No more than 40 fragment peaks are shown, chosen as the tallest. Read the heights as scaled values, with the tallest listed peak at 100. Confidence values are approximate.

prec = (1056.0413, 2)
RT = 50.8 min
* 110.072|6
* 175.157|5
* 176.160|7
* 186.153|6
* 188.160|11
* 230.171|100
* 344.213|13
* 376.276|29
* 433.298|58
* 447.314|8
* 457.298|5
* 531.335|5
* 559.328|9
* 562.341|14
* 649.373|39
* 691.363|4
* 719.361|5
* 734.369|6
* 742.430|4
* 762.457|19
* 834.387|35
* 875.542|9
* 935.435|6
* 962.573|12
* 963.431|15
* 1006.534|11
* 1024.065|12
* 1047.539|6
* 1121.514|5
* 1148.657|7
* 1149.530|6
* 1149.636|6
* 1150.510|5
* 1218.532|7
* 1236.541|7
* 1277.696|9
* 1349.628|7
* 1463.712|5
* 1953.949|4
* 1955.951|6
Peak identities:
376.276  y1
433.298  y2
562.341  y3
649.373  y4
762.457  y5
875.542  y6
962.573  y7
1148.657  y8
1277.696  y9
559.328  b2
719.361  b3
834.387  b4
963.431  b5
1236.541  b7
1349.628  b8
1218.532  b7-H2O
531.335  a2
691.363  a3
935.435  a5
230.171  intact tag
Assignment: [+229.1629]-TK[+100.0160]C[+57.0215]DEWSIISEGK[+229.1629] - fairly high
Modifications: a TMT 6/10/11-plex tag on the N-terminus, succinylation on K2, carbamidomethylation on C3 and a TMT 6/10/11-plex tag on K13; Elemental formula: C86[13C]8H149N19[15N]2O31S; Calculated monoisotopic mass: 2110.0658 Da; Precursor mass error: +1.1 ppm; Order taken from the database: T1-K2

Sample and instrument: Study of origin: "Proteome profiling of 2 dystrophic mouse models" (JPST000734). The specimen is from Mus musculus. Recorded for this sample: strain: C57BL/6 background; material: tibialis anterior muscle; health: mixed: healthy and Duchenne muscular dystrophy models; multiplexed genotypes: wild type, mdx, mdx52 (3 mice each); fraction: IEF fraction 18. Proteolysis: trypsin. These are HCD spectra acquired on Q Exactive.